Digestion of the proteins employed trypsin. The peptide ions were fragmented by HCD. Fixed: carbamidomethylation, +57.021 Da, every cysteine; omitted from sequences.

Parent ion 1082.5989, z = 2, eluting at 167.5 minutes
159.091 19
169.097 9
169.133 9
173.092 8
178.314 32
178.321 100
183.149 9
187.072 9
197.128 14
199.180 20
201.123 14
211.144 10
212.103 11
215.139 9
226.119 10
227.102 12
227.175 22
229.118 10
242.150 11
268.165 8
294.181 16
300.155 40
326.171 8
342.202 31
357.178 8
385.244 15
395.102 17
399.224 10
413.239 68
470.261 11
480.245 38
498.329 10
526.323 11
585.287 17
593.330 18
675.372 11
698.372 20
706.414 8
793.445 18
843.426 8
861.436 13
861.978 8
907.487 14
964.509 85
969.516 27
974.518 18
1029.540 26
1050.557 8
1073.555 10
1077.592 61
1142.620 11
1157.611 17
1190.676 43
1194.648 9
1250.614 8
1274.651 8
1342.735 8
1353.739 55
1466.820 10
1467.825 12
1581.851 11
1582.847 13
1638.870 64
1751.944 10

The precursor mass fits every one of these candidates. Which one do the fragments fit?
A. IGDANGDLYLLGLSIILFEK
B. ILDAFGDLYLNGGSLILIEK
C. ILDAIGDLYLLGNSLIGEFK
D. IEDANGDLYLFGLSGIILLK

C, peptide ILDAIGDLYLLGNSLIGEFK. The b and y ion matches total 1 for A, 5 for B, 21 for C and 0 for D.

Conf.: 99%
Peak identities: 294.181 (y2 +FK) | 480.245 (y4 +GE) | 593.330 (y5 +I) | 706.414 (y6 +L) | 793.445 (y7 +S) | 907.487 (y8 +N) | 964.509 (y9 +G) | 1077.592 (y10 +L) | 1190.676 (y11 +L) | 1353.739 (y12 +Y) | 1466.820 (y13 +L) | 1581.851 (y14 +D) | 1638.870 (y15 +G) | 1751.944 (y16 +I) | 969.516 (y18^2 +DA) | 227.175 (b2 +IL) | 342.202 (b3 +D) | 413.239 (b4 +A) | 526.323 (b5 +I) | 698.372 (b7 +GD) | 974.518 (b9 +LY) | 199.180 (a2) | 385.244 (a4) | 498.329 (a5) | 187.072 (int DA) | 201.123 (int SL) | 229.118 (int LD) | 242.150 (int AIG) | 300.155 (int LDA) | 357.178 (int DAIG) | 399.224 (int IGDL) | 1467.825 (y13 M+1) | 1582.847 (y14 M+1)